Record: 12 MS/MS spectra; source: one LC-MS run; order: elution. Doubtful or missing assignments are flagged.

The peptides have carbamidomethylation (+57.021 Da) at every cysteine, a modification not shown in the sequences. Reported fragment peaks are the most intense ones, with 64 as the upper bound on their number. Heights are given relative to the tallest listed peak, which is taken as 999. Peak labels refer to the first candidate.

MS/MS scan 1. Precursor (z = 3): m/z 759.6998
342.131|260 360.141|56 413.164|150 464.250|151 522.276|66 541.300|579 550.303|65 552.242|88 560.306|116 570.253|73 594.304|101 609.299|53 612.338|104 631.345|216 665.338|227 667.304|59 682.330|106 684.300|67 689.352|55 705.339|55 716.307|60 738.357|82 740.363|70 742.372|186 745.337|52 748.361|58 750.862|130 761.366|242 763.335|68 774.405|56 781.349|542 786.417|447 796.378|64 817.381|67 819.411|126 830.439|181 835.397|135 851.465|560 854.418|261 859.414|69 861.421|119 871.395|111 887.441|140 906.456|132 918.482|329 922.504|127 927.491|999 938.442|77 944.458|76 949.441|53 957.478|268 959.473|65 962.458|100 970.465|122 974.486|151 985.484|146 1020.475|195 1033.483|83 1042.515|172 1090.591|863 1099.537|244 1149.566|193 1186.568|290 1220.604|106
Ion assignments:
464.250,y9++
552.242,b7-H2O
560.306,y5
570.253,b7
631.345,y6
667.304,b8
742.372,y7-NH3
748.361,y17-H2O++
817.381,b10-H2O
830.439,y8
835.397,b10
854.418,y19++
927.491,y9
1020.475,b13
1042.515,y10
1099.537,y11
1186.568,y12
Interpretation: GAGSPEAPPAAGGASGDPAQAGQEVK (confidence 90%)
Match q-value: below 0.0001

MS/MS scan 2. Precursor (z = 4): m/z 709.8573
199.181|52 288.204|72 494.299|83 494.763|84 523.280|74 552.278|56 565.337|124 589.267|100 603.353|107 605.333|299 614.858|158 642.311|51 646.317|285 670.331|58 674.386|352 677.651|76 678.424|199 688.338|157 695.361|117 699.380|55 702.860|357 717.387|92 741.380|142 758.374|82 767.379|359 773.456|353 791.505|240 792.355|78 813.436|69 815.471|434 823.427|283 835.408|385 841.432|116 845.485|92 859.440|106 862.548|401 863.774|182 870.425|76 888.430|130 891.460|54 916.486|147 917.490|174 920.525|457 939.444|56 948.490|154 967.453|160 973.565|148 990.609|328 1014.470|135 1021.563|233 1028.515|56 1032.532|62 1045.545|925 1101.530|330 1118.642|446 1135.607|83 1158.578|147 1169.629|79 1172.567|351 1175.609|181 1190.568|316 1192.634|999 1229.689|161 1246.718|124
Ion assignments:
494.763,y8++
552.278,y9++
646.317,y11++
702.860,y12++
758.374,y13-H2O++
767.379,y13++
823.427,b7-H2O
859.440,y15++
917.490,y7
1101.530,b9-H2O
1172.567,b10-H2O
1190.568,b10
Interpretation: EVVDRELYDALEISTDATQDEIRR (confidence 90%)
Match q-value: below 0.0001
Further peaks fit a co-eluting peptide: TAQQQALLASLFK/2 at m/z 709.91, with y4 494.299, y5 565.337, y6 678.424, y7 791.505, y11 1246.718

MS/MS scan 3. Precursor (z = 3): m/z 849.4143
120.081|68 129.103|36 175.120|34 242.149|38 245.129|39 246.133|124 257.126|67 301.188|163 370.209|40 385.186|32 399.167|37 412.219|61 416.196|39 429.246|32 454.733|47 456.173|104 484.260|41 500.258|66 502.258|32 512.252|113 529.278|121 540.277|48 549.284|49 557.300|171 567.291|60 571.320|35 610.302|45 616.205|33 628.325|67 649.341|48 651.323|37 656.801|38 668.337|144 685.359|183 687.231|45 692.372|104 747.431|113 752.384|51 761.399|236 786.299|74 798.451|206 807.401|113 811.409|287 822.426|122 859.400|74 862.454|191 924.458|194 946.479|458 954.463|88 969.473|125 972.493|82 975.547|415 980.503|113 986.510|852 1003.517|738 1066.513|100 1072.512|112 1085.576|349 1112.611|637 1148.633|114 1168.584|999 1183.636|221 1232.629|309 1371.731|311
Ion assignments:
120.081,imm. F
129.103,y1-H2O
301.188,y3
370.209,internal-LQQ
399.167,b4-NH3
412.219,y4-NH3
416.196,b4
429.246,y4
456.173,internal-PNED
512.252,b5-NH3
529.278,b5
540.277,y5-NH3
557.300,y5
616.205,internal-PNEDC
668.337,y6-NH3
685.359,y6
798.451,y7
969.473,y9-NH3
986.510,y9
1085.576,y10
1232.629,y11
Interpretation: GIMNLPNEDCAVFVGMLQQQPGK (confidence 90%)
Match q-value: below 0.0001

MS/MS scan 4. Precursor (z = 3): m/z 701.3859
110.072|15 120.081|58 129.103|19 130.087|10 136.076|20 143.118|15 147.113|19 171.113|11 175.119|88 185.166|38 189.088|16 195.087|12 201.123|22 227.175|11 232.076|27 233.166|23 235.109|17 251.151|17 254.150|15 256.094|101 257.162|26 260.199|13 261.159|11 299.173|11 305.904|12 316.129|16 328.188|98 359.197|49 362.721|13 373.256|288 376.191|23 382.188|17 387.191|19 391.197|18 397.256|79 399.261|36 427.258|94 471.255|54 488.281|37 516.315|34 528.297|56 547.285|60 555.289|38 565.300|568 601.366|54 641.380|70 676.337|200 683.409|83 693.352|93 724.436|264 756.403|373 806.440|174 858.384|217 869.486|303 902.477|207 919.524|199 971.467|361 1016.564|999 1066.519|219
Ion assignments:
129.103,y1-H2O
130.087,y1-NH3
136.076,imm. Y
147.113,y1
185.166,a2
547.285,y5-H2O
565.300,y5
693.352,y6
806.440,y7
858.384,b8
919.524,y8
971.467,b9
Interpretation: LVEEADSNLLVLLQPGTYK (confidence 90%)
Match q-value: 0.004
Further peaks fit a co-eluting peptide: DTGIFLDLMHLK/2 at m/z 701.88, with y2 260.199, y3 397.256, y4 528.297, y5 641.380, y6 756.403, y7 869.486, y8 1016.564

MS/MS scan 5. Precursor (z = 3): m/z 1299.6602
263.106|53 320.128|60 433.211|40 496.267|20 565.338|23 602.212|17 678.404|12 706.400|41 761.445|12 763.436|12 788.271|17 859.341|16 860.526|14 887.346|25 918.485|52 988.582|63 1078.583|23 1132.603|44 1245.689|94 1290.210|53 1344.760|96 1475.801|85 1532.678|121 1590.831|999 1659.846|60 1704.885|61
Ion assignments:
263.106,y2
320.128,y3
433.211,y4
496.267,b5
565.338,internal-PKPEI
602.212,internal-PEEMD
678.404,a7
706.400,b7
918.485,b9
1132.603,b11
1245.689,b12
1344.760,b13
1475.801,b14
1590.831,b15
Interpretation: RGPANPLPDTIIVMDPKPEIPVVQPEEMDEGVLGPM(+15.99) (confidence 90%)
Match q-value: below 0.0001

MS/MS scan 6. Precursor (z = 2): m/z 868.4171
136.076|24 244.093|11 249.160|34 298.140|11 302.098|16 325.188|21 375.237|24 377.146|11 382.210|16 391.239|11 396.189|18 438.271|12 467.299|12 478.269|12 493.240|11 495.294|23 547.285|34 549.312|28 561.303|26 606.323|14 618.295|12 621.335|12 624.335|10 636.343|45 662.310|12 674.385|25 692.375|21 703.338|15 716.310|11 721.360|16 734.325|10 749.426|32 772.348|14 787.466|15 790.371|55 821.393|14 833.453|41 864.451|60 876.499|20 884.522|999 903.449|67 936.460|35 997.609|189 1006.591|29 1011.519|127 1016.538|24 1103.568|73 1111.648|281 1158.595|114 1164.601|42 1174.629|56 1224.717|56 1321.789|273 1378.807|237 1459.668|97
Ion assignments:
136.076,imm. Y
249.160,a2
391.239,y3
549.312,y5
636.343,y6
749.426,y7
864.451,y8
1011.519,y9
1158.595,y10
1459.668,y13
Interpretation: YLDDAFFDLSSAMLK (confidence 99%)
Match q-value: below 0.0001
Further peaks fit a co-eluting peptide: EGGLGPLNIPLLADVTR/2 at m/z 867.99, with b3 244.093, y3 375.237, y5 561.303, b7 624.335, y6 674.385, y7 787.466, y8 884.522, y9 997.609, y10 1111.648, y12 1321.789, y13 1378.807

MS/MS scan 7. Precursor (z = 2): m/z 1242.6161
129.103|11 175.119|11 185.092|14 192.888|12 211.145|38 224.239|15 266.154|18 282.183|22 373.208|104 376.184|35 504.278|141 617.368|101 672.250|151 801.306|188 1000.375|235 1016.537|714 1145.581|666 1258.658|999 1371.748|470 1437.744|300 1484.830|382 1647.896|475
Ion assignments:
129.103,y1-H2O
376.184,y3
504.278,y4
672.250,b7-H2O
1016.537,y10
1145.581,y11
1258.658,y12
1371.748,y13
1484.830,y14
1647.896,y15
Interpretation: EGETGDTFYILLEGAAEAIKNDK (confidence 90%)
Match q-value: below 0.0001

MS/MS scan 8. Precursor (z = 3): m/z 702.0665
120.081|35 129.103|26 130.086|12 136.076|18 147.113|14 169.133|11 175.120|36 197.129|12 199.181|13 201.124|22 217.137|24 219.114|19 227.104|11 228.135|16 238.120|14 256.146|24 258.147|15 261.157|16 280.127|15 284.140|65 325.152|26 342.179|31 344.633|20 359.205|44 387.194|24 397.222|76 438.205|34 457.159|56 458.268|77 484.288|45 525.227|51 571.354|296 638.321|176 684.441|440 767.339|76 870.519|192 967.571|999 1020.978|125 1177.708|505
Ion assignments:
169.133,internal-VP-CO
175.120,y1
197.129,internal-VP
201.124,internal-SL
256.146,internal-PW-CO
280.127,b3-H2O
284.140,internal-PW
342.179,y3-NH3
359.205,y3
397.222,internal-LPW
438.205,b5-H2O
458.268,y4
484.288,y8++
525.227,b6-H2O
571.354,y5
638.321,b7-H2O
684.441,y6
870.519,y7
967.571,y8
1177.708,y10
Interpretation: (+42.01)-ASPSASLLSAPLPWLIVPSR (confidence 90%)
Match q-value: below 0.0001

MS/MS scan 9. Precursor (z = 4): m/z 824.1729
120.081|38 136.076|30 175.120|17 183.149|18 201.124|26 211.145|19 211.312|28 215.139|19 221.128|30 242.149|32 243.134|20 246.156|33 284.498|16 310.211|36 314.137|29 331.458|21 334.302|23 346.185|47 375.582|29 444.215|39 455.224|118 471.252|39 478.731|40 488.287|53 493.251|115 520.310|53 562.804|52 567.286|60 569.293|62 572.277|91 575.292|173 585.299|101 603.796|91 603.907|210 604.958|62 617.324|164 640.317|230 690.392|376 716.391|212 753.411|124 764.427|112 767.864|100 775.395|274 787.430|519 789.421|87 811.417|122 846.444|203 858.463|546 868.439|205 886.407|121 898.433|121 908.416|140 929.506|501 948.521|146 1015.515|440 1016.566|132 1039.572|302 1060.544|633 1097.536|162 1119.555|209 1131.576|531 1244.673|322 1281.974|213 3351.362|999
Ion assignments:
175.120,y1
242.149,internal-AAV
246.156,y2
310.211,internal-PLV
455.224,internal-PTGAQ
471.252,b5
488.287,y4
567.286,b6-H2O
585.299,b6
617.324,y5
716.391,y6
787.430,y7
858.463,y8
929.506,y9
1060.544,y10
1119.555,b12-NH3
1131.576,y11
1244.673,y12
Interpretation: ASQLANPTGAQPLVVCGGGAAELAMAAAVEELAR (confidence 90%)
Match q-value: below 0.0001

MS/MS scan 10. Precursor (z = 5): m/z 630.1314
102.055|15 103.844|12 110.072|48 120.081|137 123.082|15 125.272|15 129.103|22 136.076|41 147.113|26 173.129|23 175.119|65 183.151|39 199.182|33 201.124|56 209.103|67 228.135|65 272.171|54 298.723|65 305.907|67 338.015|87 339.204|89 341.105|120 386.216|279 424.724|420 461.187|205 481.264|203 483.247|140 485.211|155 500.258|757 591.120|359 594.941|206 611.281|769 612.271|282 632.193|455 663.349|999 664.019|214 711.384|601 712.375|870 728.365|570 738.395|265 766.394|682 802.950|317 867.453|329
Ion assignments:
102.055,imm. E
110.072,imm. H
120.081,imm. F
175.119,y1
209.103,b2
228.135,internal-QV
272.171,y2
339.204,internal-PIQ
386.216,y4
424.724,b7++
481.264,b8++
485.211,b4
500.258,y5
611.281,y6-H2O
612.271,y6-NH3
663.349,b17+++
711.384,b6
712.375,b18+++
728.365,y7
Interpretation: HAFEIIHLMTDKNPIQVFVNAVENGGPR (confidence 90%)
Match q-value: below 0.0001

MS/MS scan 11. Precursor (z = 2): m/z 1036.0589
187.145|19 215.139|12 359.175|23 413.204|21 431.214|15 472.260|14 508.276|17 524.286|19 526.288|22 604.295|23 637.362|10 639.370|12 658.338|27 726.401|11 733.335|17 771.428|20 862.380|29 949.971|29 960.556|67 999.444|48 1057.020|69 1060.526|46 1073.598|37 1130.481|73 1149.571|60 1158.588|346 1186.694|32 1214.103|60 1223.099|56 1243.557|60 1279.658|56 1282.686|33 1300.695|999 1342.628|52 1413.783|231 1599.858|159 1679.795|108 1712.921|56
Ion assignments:
187.145,internal-TL-CO
215.139,internal-TL
359.175,b3
472.260,b4
658.338,b5
771.428,b6
960.556,y8
1282.686,y12-H2O
1300.695,y12
1413.783,y13
1599.858,y14
Interpretation: VMQLWLPAGDTLLEMVVR (confidence 90%)
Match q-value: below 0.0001

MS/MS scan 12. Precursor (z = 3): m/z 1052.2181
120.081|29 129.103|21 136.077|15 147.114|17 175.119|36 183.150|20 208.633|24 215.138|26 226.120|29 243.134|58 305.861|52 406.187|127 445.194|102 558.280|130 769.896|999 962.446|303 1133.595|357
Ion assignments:
120.081,imm. F
175.119,y1
215.138,a2
243.134,b2
406.187,y3
445.194,b4
558.280,b5
769.896,y14++
Interpretation: IESDLIFLGLVGLMDPPRPEVSAAIDACR (confidence 60%); else something unlisted (confidence 40%)

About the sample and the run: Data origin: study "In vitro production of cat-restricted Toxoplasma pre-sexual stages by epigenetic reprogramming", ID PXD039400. The study covers Homo sapiens and Toxoplasma gondii RH. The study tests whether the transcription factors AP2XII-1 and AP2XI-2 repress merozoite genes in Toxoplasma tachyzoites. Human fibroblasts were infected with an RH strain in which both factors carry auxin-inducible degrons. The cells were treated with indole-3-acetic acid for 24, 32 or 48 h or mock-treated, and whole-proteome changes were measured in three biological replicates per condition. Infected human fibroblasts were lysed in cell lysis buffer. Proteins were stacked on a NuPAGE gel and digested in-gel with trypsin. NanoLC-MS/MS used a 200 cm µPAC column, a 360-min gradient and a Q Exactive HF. Conditions of this sample: strain: RH AP2XII-1 mAID / AP2XI-2 mAID; material: infected human foreskin fibroblast cells; genotype: AP2XII-1 and AP2XI-2 conditional double knockdown (auxin-inducible degron); treatment: indole-3-acetic acid (AP2 depletion); time: 48 h; medium: DMEM with 10% fetal bovine serum. The enzyme used for digestion was trypsin. Measured on Q Exactive HF.